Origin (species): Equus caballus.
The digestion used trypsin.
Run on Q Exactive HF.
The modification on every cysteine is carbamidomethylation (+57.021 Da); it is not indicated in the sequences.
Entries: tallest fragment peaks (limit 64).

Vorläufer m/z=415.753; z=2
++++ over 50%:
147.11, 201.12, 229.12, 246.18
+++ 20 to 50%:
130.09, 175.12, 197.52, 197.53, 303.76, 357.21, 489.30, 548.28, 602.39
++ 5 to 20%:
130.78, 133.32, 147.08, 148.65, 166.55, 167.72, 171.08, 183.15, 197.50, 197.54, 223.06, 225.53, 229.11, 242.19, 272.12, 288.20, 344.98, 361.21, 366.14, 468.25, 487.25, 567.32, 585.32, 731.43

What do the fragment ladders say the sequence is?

The precursor is at m/z 415.753, its charge is 2+, and its neutral mass is 829.491 Da.

The y series goes from the C-terminus, and its starting value is water plus a proton (19.018):
y1 147.11: +128.09 = K
y2 246.18: +99.07 = V
y3 361.21: +115.03 = D
y4 489.30: +128.09 = K
y5 602.39: +113.09 = L/I
y6 731.43: +129.04 = E
MH+ - last y ion: 99.07 = V

b ions, from the N-terminus, starting at a proton (1.007):
b2 229.12: +228.11 = possibly D + L/I, or E + V, or M + P
b ion 585.32: +356.20 = a gap of unknown composition
Final b -> MH+ less water: 227.17 = possibly K + V

Matched peptide: VEIKDVK. Calculated mass: 829.491 Da. The masses do not tell L from I, so that choice is not read from the ladders.

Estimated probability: 99%
Peak assignments:
130.09	y(1)-NH3
147.11	y(1)
201.12	a(2)
229.12	b(2)
242.19	int IK
246.18	y(2)
357.21	y(6)-H2O(2+)
361.21	y(3)
489.30	y(4)
567.32	b(5)-H2O
585.32	b(5)
602.39	y(5)
731.43	y(6)